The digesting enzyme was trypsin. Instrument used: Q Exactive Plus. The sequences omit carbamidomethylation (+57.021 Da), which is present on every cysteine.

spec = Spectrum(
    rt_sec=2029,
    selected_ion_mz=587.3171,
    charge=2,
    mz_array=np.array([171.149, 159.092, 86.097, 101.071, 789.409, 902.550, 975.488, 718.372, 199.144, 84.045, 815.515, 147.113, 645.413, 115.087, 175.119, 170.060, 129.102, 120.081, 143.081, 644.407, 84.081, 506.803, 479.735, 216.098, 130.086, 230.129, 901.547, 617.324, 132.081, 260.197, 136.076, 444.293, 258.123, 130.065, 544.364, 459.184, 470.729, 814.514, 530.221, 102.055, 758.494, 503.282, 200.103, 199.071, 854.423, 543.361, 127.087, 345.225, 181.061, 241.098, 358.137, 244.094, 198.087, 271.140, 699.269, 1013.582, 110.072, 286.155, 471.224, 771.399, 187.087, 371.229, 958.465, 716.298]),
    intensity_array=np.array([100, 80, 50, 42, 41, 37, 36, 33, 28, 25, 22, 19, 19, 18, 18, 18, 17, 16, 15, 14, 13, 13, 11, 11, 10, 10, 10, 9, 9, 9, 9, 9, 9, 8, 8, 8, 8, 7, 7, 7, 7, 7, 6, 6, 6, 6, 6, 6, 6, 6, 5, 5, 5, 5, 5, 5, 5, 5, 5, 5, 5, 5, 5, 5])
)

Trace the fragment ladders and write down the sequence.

The 2+ precursor at m/z 587.3171 corresponds to a neutral mass of 1172.620 Da.

For the y series, read from the C-terminus and start from water plus a proton (19.018):
y1 147.113: +128.095 = K
y2 260.197: +113.084 = L/I
y4 503.282: +243.085 = a gap that could be D + Q, or E + N, or G + W
y5 617.324: +114.042 = N
y6 718.372: +101.048 = T
y7 789.409: +71.037 = A
y8 975.488: +186.079 = W
The gap from the last y ion to the whole peptide (MH+) is 198.14, which corresponds to a mass that would fit V + V

The steps fix {198.14}WATN{243.085}LK, where a mass stands for residues that they leave open. L stands for leucine or isoleucine, which have the same mass.

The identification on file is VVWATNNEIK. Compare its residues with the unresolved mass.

198.14: VV, 198.137 by calculation
243.085: NE, 243.086 by calculation
Total: 1172.619 Da calculated, 1172.620 Da from the precursor.

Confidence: confident
Fragment ions: 147.11 -> y_1; 260.20 -> y_2; 503.28 -> y_4; 617.32 -> y_5; 718.37 -> y_6; 789.41 -> y_7; 975.49 -> y_8; 199.14 -> b_2; 129.10 -> y_1-H2O; 130.09 -> y_1-NH3; 371.23 -> y_3-H2O; 771.40 -> y_7-H2O; 958.47 -> y_8-NH3; 479.74 -> y_8-NH3 2+; 171.15 -> a_2; 198.09 -> internal TN-H2O; 216.10 -> internal TN; 230.13 -> internal WA-CO; 244.09 -> internal NE; 258.12 -> internal WA; 286.16 -> internal VW; 358.14 -> internal NNE; 459.18 -> internal TNNE; 84.05 -> immonium E-H2O; 84.08 -> immonium K-NH3; 86.10 -> immonium L/I; 102.06 -> immonium E; 159.09 -> immonium W
Likely also present: AAQSGLTVVAVR/2 at m/z 586.34, with 143.08 -> b_2; 175.12 -> y_1; 271.14 -> b_3; 345.23 -> y_3; 444.29 -> y_4; 543.36 -> y_5; 644.41 -> y_6; 814.51 -> y_8; 901.55 -> y_9